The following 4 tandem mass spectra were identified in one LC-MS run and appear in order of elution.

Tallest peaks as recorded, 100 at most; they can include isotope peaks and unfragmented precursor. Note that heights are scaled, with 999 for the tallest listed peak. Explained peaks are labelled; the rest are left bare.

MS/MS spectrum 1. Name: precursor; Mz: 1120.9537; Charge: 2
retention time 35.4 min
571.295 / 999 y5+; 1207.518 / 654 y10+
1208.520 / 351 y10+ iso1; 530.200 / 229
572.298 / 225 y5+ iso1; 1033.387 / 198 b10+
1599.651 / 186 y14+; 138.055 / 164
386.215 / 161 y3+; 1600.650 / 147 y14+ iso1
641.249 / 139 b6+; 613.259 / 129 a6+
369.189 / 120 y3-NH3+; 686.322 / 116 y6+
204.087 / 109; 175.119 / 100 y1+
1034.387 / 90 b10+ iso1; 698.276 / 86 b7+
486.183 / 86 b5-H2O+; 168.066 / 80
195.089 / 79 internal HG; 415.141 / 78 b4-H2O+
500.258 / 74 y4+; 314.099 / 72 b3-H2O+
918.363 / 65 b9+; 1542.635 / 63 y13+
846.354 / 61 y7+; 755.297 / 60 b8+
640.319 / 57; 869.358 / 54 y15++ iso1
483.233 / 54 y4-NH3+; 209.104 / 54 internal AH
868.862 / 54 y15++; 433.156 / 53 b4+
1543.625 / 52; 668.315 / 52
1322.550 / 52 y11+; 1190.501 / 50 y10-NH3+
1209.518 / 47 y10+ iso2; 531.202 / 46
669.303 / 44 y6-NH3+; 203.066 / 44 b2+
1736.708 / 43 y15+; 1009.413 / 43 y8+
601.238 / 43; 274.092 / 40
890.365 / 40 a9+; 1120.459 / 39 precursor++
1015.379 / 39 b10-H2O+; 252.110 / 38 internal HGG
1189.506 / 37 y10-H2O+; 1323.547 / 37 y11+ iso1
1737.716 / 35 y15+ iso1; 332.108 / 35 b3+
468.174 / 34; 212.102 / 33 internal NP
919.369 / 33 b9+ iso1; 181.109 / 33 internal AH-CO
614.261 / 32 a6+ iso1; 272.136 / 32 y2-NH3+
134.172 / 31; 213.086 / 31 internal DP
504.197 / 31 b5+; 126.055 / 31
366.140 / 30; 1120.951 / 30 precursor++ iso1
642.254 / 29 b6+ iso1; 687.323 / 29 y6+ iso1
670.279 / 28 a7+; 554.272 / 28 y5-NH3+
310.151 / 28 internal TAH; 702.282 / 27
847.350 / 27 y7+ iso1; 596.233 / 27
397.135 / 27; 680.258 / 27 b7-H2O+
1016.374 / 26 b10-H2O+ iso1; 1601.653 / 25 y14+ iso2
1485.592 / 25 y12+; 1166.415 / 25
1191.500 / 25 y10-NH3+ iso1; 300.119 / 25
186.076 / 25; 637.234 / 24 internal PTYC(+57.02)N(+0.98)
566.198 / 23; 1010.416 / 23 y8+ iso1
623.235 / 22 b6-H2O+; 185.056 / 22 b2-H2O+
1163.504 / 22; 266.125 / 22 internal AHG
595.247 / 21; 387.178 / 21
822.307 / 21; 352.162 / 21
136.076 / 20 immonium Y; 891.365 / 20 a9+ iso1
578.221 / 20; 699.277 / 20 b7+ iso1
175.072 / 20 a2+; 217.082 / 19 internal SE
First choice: DSETAHGGYDPTYC(+57.02)N(+0.98)ANPNR picked at isotope +1
Match confidence: probable, 90%
Competing matches: none in contention
Calculated mass: 2238.8872 Da
Bonds covered: 16 of 19
Species: Treponema denticola
Precursor neutral mass: 2239.893 Da (M+1 peak)

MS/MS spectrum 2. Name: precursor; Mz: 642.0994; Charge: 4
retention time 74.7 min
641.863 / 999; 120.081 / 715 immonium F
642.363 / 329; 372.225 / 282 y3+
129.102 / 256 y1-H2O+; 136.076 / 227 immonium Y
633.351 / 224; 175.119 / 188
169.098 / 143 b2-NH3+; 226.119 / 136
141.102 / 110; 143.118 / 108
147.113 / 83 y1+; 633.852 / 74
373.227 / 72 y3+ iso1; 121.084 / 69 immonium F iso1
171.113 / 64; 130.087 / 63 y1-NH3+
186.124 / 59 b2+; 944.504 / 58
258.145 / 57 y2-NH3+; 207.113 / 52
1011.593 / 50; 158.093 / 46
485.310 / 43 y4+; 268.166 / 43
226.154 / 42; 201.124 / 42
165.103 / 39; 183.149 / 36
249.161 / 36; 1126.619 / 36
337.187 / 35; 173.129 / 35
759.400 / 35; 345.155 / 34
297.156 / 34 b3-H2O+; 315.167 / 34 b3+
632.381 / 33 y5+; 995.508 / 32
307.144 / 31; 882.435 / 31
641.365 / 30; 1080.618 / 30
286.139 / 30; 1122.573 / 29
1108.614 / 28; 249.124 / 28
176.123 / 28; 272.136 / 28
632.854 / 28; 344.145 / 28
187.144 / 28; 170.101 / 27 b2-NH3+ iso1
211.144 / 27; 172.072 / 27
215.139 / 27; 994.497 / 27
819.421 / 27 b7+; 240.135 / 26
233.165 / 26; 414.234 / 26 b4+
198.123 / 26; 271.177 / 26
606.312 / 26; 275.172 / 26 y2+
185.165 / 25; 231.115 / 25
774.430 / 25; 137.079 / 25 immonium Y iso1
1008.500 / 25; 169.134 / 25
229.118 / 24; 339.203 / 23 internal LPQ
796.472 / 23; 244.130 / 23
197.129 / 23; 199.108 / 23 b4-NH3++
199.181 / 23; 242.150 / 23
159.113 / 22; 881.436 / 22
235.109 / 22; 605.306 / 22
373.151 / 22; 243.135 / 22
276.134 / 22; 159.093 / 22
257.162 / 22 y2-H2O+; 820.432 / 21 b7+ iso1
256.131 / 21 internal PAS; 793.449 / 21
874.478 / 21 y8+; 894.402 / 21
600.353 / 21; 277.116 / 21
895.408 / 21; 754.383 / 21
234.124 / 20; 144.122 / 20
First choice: GKEVLEYPKLPASFEGNAFLPQK picked at isotope +3
Match confidence: secure, 99%
Competing matches: none in contention
Calculated mass: 2561.3530 Da
Bonds covered: 10 of 22
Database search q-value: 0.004
Species: Treponema denticola
Precursor neutral mass: 2564.368 Da (M+3 peak)

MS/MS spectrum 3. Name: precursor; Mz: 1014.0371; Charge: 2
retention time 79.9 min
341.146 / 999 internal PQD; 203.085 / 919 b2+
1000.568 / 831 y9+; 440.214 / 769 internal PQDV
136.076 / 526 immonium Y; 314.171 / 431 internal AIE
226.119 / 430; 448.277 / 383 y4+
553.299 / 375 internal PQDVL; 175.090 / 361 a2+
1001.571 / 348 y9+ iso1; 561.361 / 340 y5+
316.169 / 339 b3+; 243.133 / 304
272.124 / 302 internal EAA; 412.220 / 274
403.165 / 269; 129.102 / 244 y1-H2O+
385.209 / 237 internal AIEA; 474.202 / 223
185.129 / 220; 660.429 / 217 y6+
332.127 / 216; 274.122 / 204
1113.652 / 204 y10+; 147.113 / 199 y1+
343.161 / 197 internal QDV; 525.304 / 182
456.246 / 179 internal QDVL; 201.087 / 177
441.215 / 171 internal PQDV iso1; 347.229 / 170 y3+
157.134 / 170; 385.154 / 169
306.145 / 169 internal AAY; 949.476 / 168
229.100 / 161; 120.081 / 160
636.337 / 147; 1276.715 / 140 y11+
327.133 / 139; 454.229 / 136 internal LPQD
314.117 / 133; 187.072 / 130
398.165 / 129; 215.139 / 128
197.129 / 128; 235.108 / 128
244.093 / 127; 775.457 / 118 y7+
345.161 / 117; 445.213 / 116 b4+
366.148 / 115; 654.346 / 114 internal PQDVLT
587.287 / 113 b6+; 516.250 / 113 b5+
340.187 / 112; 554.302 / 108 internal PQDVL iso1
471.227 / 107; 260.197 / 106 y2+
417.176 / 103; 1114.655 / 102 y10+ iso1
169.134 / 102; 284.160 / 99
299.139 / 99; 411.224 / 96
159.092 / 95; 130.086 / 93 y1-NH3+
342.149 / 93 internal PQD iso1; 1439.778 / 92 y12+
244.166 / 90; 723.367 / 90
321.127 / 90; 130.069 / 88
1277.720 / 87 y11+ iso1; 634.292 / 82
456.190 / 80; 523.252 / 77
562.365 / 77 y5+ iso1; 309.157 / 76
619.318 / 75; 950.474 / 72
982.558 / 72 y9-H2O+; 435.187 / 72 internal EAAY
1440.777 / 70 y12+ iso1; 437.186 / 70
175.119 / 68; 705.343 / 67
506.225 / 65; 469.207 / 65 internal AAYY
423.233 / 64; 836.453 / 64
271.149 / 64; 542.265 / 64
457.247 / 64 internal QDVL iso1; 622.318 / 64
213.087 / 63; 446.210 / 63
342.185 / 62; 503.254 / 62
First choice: MAIEAAYYLPQDVLTSLK picked at isotope +1
Match confidence: secure, 99%
Competing matches: none in contention
Calculated mass: 2025.0493 Da
Bonds covered: 15 of 17
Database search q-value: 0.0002
Species: Treponema denticola
Precursor neutral mass: 2026.060 Da (M+1 peak)

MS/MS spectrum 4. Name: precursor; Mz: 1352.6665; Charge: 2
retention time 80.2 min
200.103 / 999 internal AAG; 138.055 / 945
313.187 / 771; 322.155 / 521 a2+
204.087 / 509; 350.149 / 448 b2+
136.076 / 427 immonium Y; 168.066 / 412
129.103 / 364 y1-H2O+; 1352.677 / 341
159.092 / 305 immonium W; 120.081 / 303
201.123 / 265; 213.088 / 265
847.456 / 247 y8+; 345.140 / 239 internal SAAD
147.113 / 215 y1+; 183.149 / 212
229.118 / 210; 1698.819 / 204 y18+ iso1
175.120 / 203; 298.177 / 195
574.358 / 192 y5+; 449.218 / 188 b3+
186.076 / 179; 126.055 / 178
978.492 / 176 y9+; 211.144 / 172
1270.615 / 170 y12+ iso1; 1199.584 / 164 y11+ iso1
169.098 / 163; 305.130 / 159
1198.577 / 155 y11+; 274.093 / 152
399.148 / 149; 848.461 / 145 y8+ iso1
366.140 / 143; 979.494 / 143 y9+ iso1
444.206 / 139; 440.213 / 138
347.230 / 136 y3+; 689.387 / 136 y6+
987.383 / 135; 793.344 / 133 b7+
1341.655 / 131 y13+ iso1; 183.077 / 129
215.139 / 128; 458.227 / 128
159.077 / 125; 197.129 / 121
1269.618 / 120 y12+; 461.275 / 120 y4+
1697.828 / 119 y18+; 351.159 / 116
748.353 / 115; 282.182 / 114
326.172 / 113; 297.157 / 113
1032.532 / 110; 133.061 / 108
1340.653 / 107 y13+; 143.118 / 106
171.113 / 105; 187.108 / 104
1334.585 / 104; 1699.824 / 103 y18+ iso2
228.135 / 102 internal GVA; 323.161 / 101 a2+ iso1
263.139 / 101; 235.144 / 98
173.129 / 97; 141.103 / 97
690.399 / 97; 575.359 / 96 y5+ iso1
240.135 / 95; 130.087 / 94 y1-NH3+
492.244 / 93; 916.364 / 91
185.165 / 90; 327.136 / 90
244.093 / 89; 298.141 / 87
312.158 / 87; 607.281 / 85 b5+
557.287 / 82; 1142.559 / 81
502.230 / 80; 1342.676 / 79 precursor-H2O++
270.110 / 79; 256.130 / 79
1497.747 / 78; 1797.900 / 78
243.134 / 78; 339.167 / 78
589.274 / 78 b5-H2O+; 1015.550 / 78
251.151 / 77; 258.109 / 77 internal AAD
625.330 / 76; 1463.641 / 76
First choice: WYVSAADIVGGSGVAAGYMGTDLNSLK picked at isotope +2
Match confidence: secure, 99%
Competing matches: none in contention
Calculated mass: 2701.3058 Da
Bonds covered: 15 of 26
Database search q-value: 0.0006
Species: Treponema denticola
Precursor neutral mass: 2703.318 Da (M+2 peak)

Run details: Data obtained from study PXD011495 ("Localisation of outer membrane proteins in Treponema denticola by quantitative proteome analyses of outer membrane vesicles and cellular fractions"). Sample organism: Treponema denticola ATCC 35405. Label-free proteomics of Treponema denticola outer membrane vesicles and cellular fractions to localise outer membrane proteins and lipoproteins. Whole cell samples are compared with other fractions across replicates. Conditions of this sample: strain: ATCC 35405. Proteins were cut into peptides with trypsin. Instrument = Q Exactive; fragmentation = HCD.